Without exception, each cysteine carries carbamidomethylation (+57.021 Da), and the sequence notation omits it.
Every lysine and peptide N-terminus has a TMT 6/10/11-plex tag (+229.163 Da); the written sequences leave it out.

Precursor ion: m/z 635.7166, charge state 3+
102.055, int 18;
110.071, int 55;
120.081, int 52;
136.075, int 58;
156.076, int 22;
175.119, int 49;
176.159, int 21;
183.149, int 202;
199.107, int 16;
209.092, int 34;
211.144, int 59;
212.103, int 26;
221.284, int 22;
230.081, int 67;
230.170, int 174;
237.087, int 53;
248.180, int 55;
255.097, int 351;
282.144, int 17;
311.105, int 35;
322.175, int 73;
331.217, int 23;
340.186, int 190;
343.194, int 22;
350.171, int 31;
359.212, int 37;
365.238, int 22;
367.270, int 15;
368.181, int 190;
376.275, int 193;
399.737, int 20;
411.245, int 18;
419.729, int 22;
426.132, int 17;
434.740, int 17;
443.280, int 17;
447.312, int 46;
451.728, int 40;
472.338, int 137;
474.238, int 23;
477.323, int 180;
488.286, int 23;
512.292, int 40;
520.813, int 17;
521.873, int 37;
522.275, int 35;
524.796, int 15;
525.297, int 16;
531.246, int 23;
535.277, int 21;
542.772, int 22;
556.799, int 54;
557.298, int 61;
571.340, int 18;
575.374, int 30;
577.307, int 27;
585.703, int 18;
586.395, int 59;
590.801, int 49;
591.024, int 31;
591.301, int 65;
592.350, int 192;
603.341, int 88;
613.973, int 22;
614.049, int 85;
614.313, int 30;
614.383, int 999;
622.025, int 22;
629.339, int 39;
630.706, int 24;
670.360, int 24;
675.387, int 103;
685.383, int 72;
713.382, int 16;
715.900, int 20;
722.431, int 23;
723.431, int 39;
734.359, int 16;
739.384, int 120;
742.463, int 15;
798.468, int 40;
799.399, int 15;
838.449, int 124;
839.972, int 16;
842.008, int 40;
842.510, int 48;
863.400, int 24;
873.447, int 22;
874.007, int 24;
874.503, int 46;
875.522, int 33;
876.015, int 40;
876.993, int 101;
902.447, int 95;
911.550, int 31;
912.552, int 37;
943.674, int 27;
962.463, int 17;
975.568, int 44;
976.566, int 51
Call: EM(+15.99)LDEVPIKK (0.90)
PTMs: oxidation on M2 | Formula: C77[13C]12H152N15[15N]3O24S | Monoisotopic mass: 1904.1261 Da | Matched intensity: 29% | Cleavages seen: 6 of 9 | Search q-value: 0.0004 | Taxon: Oceanidesulfovibrio marinus | Precursor neutral mass: 1904.128 Da
Marked peaks: 614.383 prec-CH4SO+++; 376.275 y1; 230.170 tag ion; 472.338 y4++; 586.395 y6++; 359.212 b1; 521.873 y5++; 943.674 y4; 863.400 b5; 670.360 b4-CH4SO; 331.217 a1; 102.055 imm. E; 962.463 b6; 734.359 b4; 367.270 y2++; 799.399 b5-CH4SO

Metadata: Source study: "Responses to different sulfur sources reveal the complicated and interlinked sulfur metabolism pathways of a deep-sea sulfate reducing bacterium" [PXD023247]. In terms of species, the sample is from Oceanidesulfovibrio marinus. Conditions of this sample: run type: fraction series; strain: CS1; material: cells. enzyme=trypsin. Setup: Q Exactive Plus, HCD.